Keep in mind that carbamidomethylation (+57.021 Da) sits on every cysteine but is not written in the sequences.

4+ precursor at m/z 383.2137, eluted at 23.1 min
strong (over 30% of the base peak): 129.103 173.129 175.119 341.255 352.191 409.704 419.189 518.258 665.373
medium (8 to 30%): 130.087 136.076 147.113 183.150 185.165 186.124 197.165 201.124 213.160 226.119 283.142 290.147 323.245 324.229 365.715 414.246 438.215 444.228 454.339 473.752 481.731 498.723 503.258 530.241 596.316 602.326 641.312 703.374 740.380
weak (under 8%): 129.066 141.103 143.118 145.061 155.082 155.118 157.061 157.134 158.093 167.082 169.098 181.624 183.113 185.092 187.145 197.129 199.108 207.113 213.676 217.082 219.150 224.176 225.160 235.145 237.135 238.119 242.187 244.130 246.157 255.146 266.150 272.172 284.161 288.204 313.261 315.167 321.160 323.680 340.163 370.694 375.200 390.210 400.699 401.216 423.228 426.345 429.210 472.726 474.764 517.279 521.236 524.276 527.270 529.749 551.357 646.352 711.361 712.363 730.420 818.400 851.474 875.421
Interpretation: KLVINSGN(deam)GKVEDR
Conf.: 0.99
Molecular formula: C64H112N20O23 | Cleavages seen: 12 of 13 | Order taken from the database: K1-L2
Peak annotations: y1 (175.12), y2 (290.15), y3 (419.19), y4 (518.26), y5 (646.35), y5(2+) (323.68), y6 (703.37), y6(2+) (352.19), y7 (818.40), y7(2+) (409.70), y8 (875.42), y8(2+) (438.22), y9(2+) (481.73), b2 (242.19), b3 (341.26), b4 (454.34), y1-17 (158.09), y5-17(2+) (315.17), y7-18(2+) (400.70), y8-18(2+) (429.21), y9-18(2+) (472.73), y10-18(2+) (529.75), y10-17(2+) (530.24), b2-18 (224.18), b2-17 (225.16), b3-18 (323.25), b3-17 (324.23), b5-17 (551.36), a3 (313.26), a4 (426.35), internal SG (145.06), internal LV-28 (185.17), internal GK (186.12), internal LV (213.16)

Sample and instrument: The sample was taken from Cricetulus griseus. Sample details: strain: CHO-K1GS (non-antibody producing); material: cell pellet; medium: CD FortiCHO with 4 mM L-glutamine; treatment: cycloheximide before harvest; dose: 100 µg/ml for 5 min; time: 96 h (exponential phase). Protease: trypsin. Note that the data were acquired on Orbitrap Eclipse with HCD fragmentation.